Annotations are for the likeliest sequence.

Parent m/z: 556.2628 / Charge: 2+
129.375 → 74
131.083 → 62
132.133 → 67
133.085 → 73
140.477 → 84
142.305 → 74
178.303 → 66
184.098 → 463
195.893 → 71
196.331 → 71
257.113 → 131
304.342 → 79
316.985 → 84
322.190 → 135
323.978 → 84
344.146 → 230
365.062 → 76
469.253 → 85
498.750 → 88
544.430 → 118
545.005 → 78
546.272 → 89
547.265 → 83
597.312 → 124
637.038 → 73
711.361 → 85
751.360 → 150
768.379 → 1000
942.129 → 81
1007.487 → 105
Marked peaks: 322.190 y2+ +FR, 469.253 y3+ +F, 597.312 y4+ +Q, 711.361 y5+ +N, 768.379 y6+ +G, 498.750 y7++ +K(+100.02), 344.146 b2+ +DK(+100.02), 751.360 y6-NH3+, 547.265 precursor-H2O++
Best hit: DK(+100.02)GNQFFR
Conf.: confident, 99%
Modified residues: succinylation on K2
Chemical formula: C49H70N14O16
Monoisotopic mass: 1110.5094 Da
Precursor error: +1.5 ppm
Intensity explained: 48%
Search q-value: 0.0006

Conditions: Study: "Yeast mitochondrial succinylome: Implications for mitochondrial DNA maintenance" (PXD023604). Organism(s): Saccharomyces cerevisiae. Recorded for this sample: material: mitochondria (mitoplasts); genotype: wild type; extract: anti-succinyllysine enrichment. The digest was prepared with trypsin. MS2 spectra: HCD, acquired on LTQ Orbitrap Elite.